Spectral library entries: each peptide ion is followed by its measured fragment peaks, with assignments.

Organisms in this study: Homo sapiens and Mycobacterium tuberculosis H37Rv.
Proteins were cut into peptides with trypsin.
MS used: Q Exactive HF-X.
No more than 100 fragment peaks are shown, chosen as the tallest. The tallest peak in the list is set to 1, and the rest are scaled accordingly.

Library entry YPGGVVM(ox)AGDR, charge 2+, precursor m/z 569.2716
```text
m/z 101.071 y 0.055
m/z 102.055 y 0.048
m/z 110.071 y 0.100
m/z 112.087 y 0.055 ion R-NH3 immonium
m/z 120.081 y 0.422
m/z 127.087 y 0.046
m/z 129.102 y 0.080
m/z 130.050 y 0.315
m/z 130.086 y 0.045
m/z 133.061 y 0.104
m/z 136.076 y 0.960 ion Y immonium
m/z 136.082 y 0.054
m/z 143.118 y 0.133
m/z 147.044 y 0.059
m/z 147.076 y 0.416
m/z 147.112 y 0.088
m/z 155.081 y 0.230
m/z 156.077 y 0.047
m/z 157.061 y 0.046
m/z 158.092 y 0.048 ion y1-NH3
m/z 159.076 y 0.069
m/z 171.076 y 0.044
m/z 171.113 y 0.117
m/z 171.149 y 0.061
m/z 175.119 y 0.448 ion y1
m/z 176.107 y 0.042
m/z 181.097 y 0.040
m/z 183.112 y 0.045
m/z 199.071 y 0.079
m/z 199.144 y 0.044
m/z 199.180 y 0.051
m/z 201.123 y 0.047
m/z 202.082 y 0.078
m/z 212.103 y 0.233 ion int PGG
m/z 216.098 y 0.069
m/z 217.082 y 0.150
m/z 221.129 y 0.052
m/z 228.134 y 0.058
m/z 233.128 y 0.336 ion a2
m/z 234.108 y 0.258
m/z 249.124 y 0.048
m/z 261.123 y 0.152 ion b2
m/z 262.151 y 0.052
m/z 283.176 y 0.346
m/z 285.119 y 0.053
m/z 303.177 y 0.053
m/z 311.171 y 0.331 ion int PGGV
m/z 318.145 y 0.060 ion b3
m/z 330.141 y 0.103 ion y3-NH3
m/z 331.124 y 0.080
m/z 347.168 y 0.096 ion y3
m/z 358.665 y 0.093
m/z 375.165 y 0.048 ion b4
m/z 410.239 y 0.099 ion int PGGVV
m/z 418.204 y 0.164 ion y4
m/z 434.235 y 0.043
m/z 446.239 y 0.106 ion a5
m/z 455.740 y 0.424 ion y10-CH4SO^2+
m/z 474.234 y 0.062 ion b5
m/z 487.740 y 1.000 ion y10^2+
m/z 496.212 y 0.040
m/z 501.241 y 0.172 ion y5-CH4SO
m/z 535.283 y 0.090
m/z 537.271 y 0.133 ion prec-CH4SO^2+
m/z 550.257 y 0.052
m/z 552.349 y 0.059
m/z 553.250 y 0.060
m/z 555.826 y 0.050
m/z 558.241 y 0.313
m/z 565.239 y 0.238 ion y5
m/z 567.246 y 0.277
m/z 600.309 y 0.359 ion y6-CH4SO
m/z 600.788 y 0.062
m/z 609.791 y 0.404
m/z 614.783 y 0.159
m/z 623.788 y 0.543
m/z 659.347 y 0.052
m/z 664.308 y 0.497 ion y6
m/z 666.335 y 0.061
m/z 680.331 y 0.238
m/z 688.395 y 0.052
m/z 699.379 y 0.081 ion y7-CH4SO
m/z 716.321 y 0.135
m/z 721.348 y 0.388
m/z 723.345 y 0.090
m/z 737.349 y 0.147
m/z 756.400 y 0.196 ion y8-CH4SO
m/z 763.375 y 0.074 ion y7
m/z 786.400 y 0.053
m/z 813.421 y 0.780 ion y9-CH4SO
m/z 820.397 y 0.208 ion y8
m/z 822.393 y 0.339
m/z 877.419 y 0.862 ion y9
m/z 910.473 y 0.164 ion y10-CH4SO
m/z 969.465 y 0.246
m/z 974.475 y 0.165 ion y10
m/z 1040.494 y 0.094
m/z 1113.455 y 0.041
m/z 1115.486 y 0.040
m/z 1116.465 y 0.039
```
How sure: high, 99%

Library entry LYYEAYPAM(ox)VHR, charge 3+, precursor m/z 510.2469
```text
m/z 101.071 y 0.047
m/z 102.055 y 0.065 ion E immonium
m/z 109.807 y 0.028
m/z 110.071 y 0.078 ion H immonium
m/z 112.087 y 0.028 ion R-NH3 immonium
m/z 120.081 y 0.125
m/z 124.159 y 0.028
m/z 129.102 y 0.160
m/z 130.086 y 0.047
m/z 136.075 y 1.000 ion Y immonium
m/z 140.070 y 0.045
m/z 141.065 y 0.028
m/z 143.118 y 0.038
m/z 147.112 y 0.111
m/z 150.635 y 0.028
m/z 155.081 y 0.027
m/z 156.077 y 0.032
m/z 157.133 y 0.038
m/z 159.076 y 0.049
m/z 159.091 y 0.061
m/z 168.065 y 0.069
m/z 171.112 y 0.061
m/z 171.149 y 0.068
m/z 173.092 y 0.031
m/z 173.128 y 0.069
m/z 175.119 y 0.104 ion y1
m/z 185.092 y 0.069
m/z 185.164 y 0.081
m/z 186.087 y 0.043
m/z 187.071 y 0.034
m/z 199.107 y 0.059
m/z 201.087 y 0.057
m/z 201.122 y 0.042
m/z 203.102 y 0.489
m/z 207.112 y 0.101
m/z 213.087 y 0.045
m/z 213.159 y 0.048
m/z 216.283 y 0.029
m/z 217.133 y 0.047
m/z 227.175 y 0.042
m/z 231.097 y 0.355
m/z 242.149 y 0.075
m/z 249.159 y 0.403 ion a2
m/z 258.144 y 0.030
m/z 265.118 y 0.135
m/z 270.180 y 0.085
m/z 277.154 y 0.080 ion b2
m/z 280.130 y 0.034
m/z 293.112 y 0.231
m/z 299.138 y 0.094
m/z 299.170 y 0.131
m/z 303.176 y 0.050
m/z 311.123 y 0.279
m/z 317.217 y 0.049
m/z 327.134 y 0.028
m/z 331.689 y 0.060 ion y6-CH4SO^2+
m/z 353.217 y 0.036
m/z 362.136 y 0.048
m/z 363.689 y 0.211 ion y6^2+
m/z 364.150 y 0.218 ion int YEA
m/z 381.212 y 0.041
m/z 383.267 y 0.030
m/z 384.260 y 0.056
m/z 398.239 y 0.084
m/z 401.200 y 0.029
m/z 411.244 y 0.028 ion y3
m/z 418.264 y 0.123
m/z 432.215 y 0.115
m/z 445.219 y 0.050 ion y7^2+
m/z 456.176 y 0.028 ion int YYE
m/z 482.765 y 0.029
m/z 493.191 y 0.044
m/z 514.230 y 0.037
m/z 529.296 y 0.029
m/z 547.308 y 0.151
m/z 565.314 y 0.036 ion y5-CH4SO
m/z 626.790 y 0.031 ion y10^2+
m/z 629.316 y 0.044 ion y5
m/z 645.333 y 0.030
m/z 646.313 y 0.043
m/z 660.391 y 0.242
m/z 662.372 y 0.314 ion y6-CH4SO
m/z 687.815 y 0.028
m/z 709.353 y 0.026
m/z 726.370 y 0.347 ion y6
m/z 766.366 y 0.048
m/z 776.383 y 0.029
m/z 791.431 y 0.641
m/z 821.400 y 0.027
m/z 825.433 y 0.052 ion y7-CH4SO
m/z 835.406 y 0.031
m/z 889.429 y 0.056 ion y7
m/z 896.470 y 0.088 ion y8-CH4SO
m/z 902.457 y 0.038
m/z 906.440 y 0.036
m/z 920.468 y 0.078
m/z 922.460 y 0.032
m/z 960.466 y 0.076 ion y8
m/z 1089.516 y 0.032 ion y9
m/z 1464.554 y 0.032
```
How sure: high, 99%

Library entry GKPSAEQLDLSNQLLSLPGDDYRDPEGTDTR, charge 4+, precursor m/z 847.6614
```text
m/z 101.071 y 0.086 ion Q immonium
m/z 110.060 y 0.040
m/z 122.133 y 0.036
m/z 129.102 y 0.289
m/z 140.270 y 0.034
m/z 145.217 y 0.040
m/z 155.226 y 0.040
m/z 159.704 y 0.035
m/z 173.128 y 0.036 ion int LS-CO
m/z 175.118 y 0.050 ion y1
m/z 185.164 y 0.092
m/z 186.123 y 0.200 ion b2
m/z 201.123 y 0.056 ion int LS
m/z 202.696 y 0.039
m/z 211.143 y 0.043 ion int LP
m/z 213.159 y 0.042
m/z 217.938 y 0.036
m/z 243.108 y 0.073 ion int NQ
m/z 244.165 y 0.041
m/z 276.166 y 0.757 ion y2
m/z 280.544 y 0.039
m/z 299.135 y 0.046
m/z 303.422 y 0.056
m/z 305.678 y 0.036
m/z 314.392 y 0.036
m/z 329.124 y 0.055
m/z 330.141 y 0.049 ion int SNQ
m/z 385.172 y 0.091 ion int PSAE
m/z 443.223 y 0.073 ion int LSNQ
m/z 466.227 y 0.195
m/z 513.230 y 0.075 ion int PSAEQ
m/z 526.031 y 0.039
m/z 532.232 y 0.077 ion y5-NH3
m/z 549.264 y 0.087 ion y5
m/z 592.282 y 0.081
m/z 605.277 y 0.322 ion y10^2+
m/z 626.315 y 0.081 ion int PSAEQL
m/z 645.328 y 0.044
m/z 662.792 y 0.099 ion y11^2+
m/z 684.837 y 0.107 ion b13^2+
m/z 706.341 y 0.053
m/z 710.361 y 0.052
m/z 741.390 y 0.044 ion b14^2+
m/z 741.885 y 0.063 ion b14^2+ iso1
m/z 775.357 y 0.382 ion y7
m/z 789.409 y 0.043 ion b15-NH3^2+
m/z 797.341 y 1.000 ion y14^2+
m/z 811.429 y 0.080 ion b8
m/z 819.321 y 0.146
m/z 853.406 y 0.060
m/z 853.884 y 0.169 ion y15^2+
m/z 897.398 y 0.771 ion y16^2+
m/z 926.459 y 0.107 ion b9
m/z 931.446 y 0.761
m/z 934.385 y 0.052
m/z 953.939 y 0.791 ion y17^2+
m/z 1010.480 y 0.247 ion y18^2+
m/z 1019.441 y 0.082
m/z 1039.526 y 0.090
m/z 1075.507 y 0.056
m/z 1126.571 y 0.075 ion b11
m/z 1127.560 y 0.046
m/z 1132.528 y 0.088
m/z 1225.777 y 0.052
m/z 1241.576 y 0.054
m/z 1318.522 y 0.097
m/z 1369.655 y 0.055
m/z 1472.113 y 0.045
m/z 1480.004 y 0.048
m/z 1518.638 y 0.056
m/z 1631.718 y 0.080
m/z 2036.839 y 0.045
m/z 2589.673 y 0.051
m/z 3216.308 y 0.050
```
How sure: high, 99%

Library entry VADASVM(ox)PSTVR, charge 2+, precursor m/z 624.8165
```text
m/z 100.979 y 0.042
m/z 102.034 y 0.044
m/z 105.386 y 0.047
m/z 110.072 y 0.084
m/z 120.081 y 0.117
m/z 127.051 y 0.049
m/z 127.683 y 0.042
m/z 129.102 y 0.228
m/z 129.579 y 0.038
m/z 133.061 y 0.205
m/z 136.076 y 0.076
m/z 143.118 y 0.478 ion a2
m/z 145.061 y 0.129
m/z 147.113 y 0.075
m/z 171.113 y 0.418 ion b2
m/z 173.092 y 0.059
m/z 175.119 y 0.195 ion y1
m/z 178.125 y 0.046
m/z 187.071 y 0.078 ion int AD
m/z 187.108 y 0.066 ion int SV
m/z 215.138 y 0.045
m/z 233.165 y 0.054
m/z 241.676 y 0.041
m/z 247.112 y 0.055 ion int VM(ox)
m/z 248.161 y 0.053
m/z 254.589 y 0.047
m/z 255.691 y 0.048
m/z 256.093 y 0.066
m/z 258.108 y 0.085 ion int ADA
m/z 268.167 y 0.060
m/z 286.140 y 0.395 ion b3
m/z 327.131 y 0.124
m/z 329.182 y 0.070
m/z 353.682 y 0.059 ion y6^2+
m/z 355.161 y 0.139
m/z 368.598 y 0.053
m/z 419.189 y 0.060
m/z 426.198 y 0.110 ion b5-H2O
m/z 431.659 y 0.044
m/z 454.231 y 0.054
m/z 486.266 y 0.122
m/z 532.274 y 0.080
m/z 537.576 y 0.063
m/z 558.323 y 0.062
m/z 559.320 y 1.000 ion y5
m/z 593.309 y 0.140
m/z 607.301 y 0.083
m/z 642.356 y 0.225 ion y6-CH4SO
m/z 661.316 y 0.070
m/z 706.355 y 0.591 ion y6
m/z 712.364 y 0.093
m/z 714.814 y 0.056
m/z 717.332 y 0.065
m/z 732.354 y 0.124
m/z 741.426 y 0.175 ion y7-CH4SO
m/z 749.752 y 0.055
m/z 749.827 y 0.051
m/z 758.327 y 0.074
m/z 805.421 y 0.254 ion y7
m/z 828.458 y 0.323 ion y8-CH4SO
m/z 861.390 y 0.170
m/z 875.421 y 0.060 ion y8-NH3
m/z 892.457 y 0.375 ion y8
m/z 899.494 y 0.149 ion y9-CH4SO
m/z 932.438 y 0.107
m/z 944.439 y 0.065
m/z 963.490 y 0.165 ion y9
m/z 1008.424 y 0.070
m/z 1014.522 y 0.401 ion y10-CH4SO
m/z 1019.393 y 0.058
m/z 1057.520 y 0.060
m/z 1078.513 y 0.367 ion y10
m/z 1085.551 y 0.087
m/z 1127.728 y 0.050
m/z 1149.557 y 0.089 ion y11
```
How sure: high, 99%